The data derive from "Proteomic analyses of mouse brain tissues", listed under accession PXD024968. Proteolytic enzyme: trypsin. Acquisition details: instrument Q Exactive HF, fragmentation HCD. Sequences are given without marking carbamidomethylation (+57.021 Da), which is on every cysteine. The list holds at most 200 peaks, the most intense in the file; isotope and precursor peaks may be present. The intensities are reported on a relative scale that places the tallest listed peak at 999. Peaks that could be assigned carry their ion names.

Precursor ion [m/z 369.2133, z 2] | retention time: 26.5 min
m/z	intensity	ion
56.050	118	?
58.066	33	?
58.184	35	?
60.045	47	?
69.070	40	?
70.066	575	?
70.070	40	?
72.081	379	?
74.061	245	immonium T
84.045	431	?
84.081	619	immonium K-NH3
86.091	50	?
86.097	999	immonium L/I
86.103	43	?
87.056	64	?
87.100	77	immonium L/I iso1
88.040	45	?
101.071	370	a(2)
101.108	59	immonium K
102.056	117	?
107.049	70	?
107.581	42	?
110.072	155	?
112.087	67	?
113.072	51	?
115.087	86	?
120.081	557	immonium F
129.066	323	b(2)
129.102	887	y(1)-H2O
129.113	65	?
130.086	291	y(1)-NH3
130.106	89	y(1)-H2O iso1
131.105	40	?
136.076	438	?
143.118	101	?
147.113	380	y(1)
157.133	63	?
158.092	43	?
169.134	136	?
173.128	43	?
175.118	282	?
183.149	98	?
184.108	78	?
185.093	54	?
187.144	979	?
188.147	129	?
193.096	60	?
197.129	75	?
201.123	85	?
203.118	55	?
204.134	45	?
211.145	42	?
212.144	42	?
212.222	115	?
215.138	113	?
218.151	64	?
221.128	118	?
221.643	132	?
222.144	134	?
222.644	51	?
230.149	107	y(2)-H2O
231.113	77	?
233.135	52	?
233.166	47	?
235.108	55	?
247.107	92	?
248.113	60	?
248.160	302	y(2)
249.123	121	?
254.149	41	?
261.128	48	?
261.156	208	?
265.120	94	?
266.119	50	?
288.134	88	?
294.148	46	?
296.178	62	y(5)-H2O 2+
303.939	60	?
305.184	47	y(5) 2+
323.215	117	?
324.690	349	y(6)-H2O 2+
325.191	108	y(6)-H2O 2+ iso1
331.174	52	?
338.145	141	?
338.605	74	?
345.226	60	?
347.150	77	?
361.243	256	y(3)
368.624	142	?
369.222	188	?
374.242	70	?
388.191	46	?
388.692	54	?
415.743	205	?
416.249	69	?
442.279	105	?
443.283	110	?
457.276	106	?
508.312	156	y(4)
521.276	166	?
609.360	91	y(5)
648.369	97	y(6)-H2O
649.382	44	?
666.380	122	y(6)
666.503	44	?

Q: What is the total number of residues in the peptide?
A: Its length is 7 residues.

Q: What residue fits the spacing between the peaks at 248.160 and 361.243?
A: The gap amounts to 113.083; the matching residue is leucine or isoleucine (L/I) at residue mass 113.084.

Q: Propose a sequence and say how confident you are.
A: AGTFLTK
Reliability: 99%
Close rivals: none in contention